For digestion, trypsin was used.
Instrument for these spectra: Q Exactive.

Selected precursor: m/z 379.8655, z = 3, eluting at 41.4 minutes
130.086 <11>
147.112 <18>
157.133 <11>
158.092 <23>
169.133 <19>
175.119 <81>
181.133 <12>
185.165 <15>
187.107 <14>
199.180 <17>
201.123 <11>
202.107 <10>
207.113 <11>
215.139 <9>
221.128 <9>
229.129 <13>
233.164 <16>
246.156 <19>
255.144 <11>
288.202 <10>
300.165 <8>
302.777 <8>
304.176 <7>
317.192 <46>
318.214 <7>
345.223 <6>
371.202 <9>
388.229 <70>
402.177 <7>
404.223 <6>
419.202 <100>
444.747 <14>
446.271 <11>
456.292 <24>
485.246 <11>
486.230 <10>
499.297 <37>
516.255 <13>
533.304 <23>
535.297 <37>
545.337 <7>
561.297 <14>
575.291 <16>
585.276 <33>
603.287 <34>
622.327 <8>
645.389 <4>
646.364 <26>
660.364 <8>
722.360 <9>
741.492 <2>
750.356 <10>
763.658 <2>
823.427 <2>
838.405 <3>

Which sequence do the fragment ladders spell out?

Precursor m/z = 379.8655, charge = 3+, neutral mass = 1136.575 Da.

Take water plus a proton (19.018) as the start and read the y series from the C-terminus:
y1 175.119: +156.101 = R
y2 246.156: +71.037 = A
y3 317.192: +71.036 = A
y4 388.229: +71.037 = A
y5 535.297: +147.068 = F
y6 622.327: +87.030 = S
From the last y ion up to MH+: 515.25 = an unread stretch

Reading the b ions from the N-terminus, with a proton (1.007) as the start:
b2 304.176: +303.169 = possibly F + R (order not shown)
b3 419.202: +115.026 = D
b4 516.255: +97.053 = P
b5 603.287: +87.032 = S
b6 750.356: +147.069 = F

So far the sequence reads [303.169]DPSFAAAR, with masses in place of the unread parts.

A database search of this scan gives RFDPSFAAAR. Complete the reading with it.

RF weighs 303.170, for the gap of 303.169.
The whole peptide comes to 1136.573 Da, against 1136.575 measured.

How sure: near certain
Peak assignments: {"175.119": "y1+", "246.156": "y2+", "317.192": "y3+", "388.229": "y4+", "535.297": "y5+", "622.327": "y6+", "304.176": "b2+", "419.202": "b3+", "516.255": "b4+", "603.287": "b5+", "750.356": "b6+", "158.092": "y1-NH3+", "229.129": "y2-NH3+", "300.165": "y3-NH3+", "371.202": "y4-NH3+", "402.177": "b3-NH3+", "585.276": "b5-H2O+", "575.291": "a5+", "722.360": "a6+"}